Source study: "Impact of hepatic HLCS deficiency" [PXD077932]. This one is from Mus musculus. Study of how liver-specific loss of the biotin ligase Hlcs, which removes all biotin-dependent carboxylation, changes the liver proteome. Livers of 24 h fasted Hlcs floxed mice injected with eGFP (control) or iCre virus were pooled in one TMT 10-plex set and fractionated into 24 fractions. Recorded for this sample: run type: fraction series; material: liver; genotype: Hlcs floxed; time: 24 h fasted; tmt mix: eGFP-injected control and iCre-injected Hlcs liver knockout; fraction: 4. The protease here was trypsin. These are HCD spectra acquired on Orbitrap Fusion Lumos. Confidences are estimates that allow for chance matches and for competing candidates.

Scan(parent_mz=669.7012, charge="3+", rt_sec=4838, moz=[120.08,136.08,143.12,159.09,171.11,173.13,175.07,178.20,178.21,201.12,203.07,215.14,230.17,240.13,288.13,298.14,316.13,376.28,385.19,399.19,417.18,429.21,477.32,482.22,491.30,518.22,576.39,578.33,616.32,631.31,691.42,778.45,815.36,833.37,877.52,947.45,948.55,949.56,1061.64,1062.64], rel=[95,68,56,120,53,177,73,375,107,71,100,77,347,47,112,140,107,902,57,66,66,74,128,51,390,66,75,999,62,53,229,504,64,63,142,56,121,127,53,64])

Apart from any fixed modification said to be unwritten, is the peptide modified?
Yes, list a TMT 6/10/11-plex tag on K16.

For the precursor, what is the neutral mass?
Applying (m/z − 1.00728) × 3 yields 2006.082 Da.

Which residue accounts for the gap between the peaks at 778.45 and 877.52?
Gap of 99.07 observed, consistent with residue mass 99.07 for valine (V).

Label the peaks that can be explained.
376.28 → y1 +K[TMT6plex]
491.30 → y2 +D
578.33 → y3 +S
691.42 → y4 +L
778.45 → y5 +S
877.52 → y6 +V
948.55 → y7 +A
1061.64 → y8 +L
203.07 → b2 +DS
833.37 → b7
298.14 → b3-H2O
399.19 → b4-H2O
815.36 → b7-H2O
175.07 → a2
143.12 → internal AV-CO
171.11 → internal AV
173.13 → internal SI-CO
201.12 → internal SI
215.14 → internal IT
288.13 → internal TW
316.13 → internal WE
417.18 → internal TWE
429.21 → internal WEI
518.22 → internal TTWE
159.09 → Imm-W
230.17 → intact tag
949.56 → y7 iso1
1062.64 → y8 iso1

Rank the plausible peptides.
1) DSITTWEILAVSLSDK[TMT6plex] 99%

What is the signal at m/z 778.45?
The signal at m/z 778.45 is annotated y5: the last 5 residues (SLSDK), charge 1+.

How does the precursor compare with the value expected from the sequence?
Expected m/z 669.6998; deviation +2.1 ppm.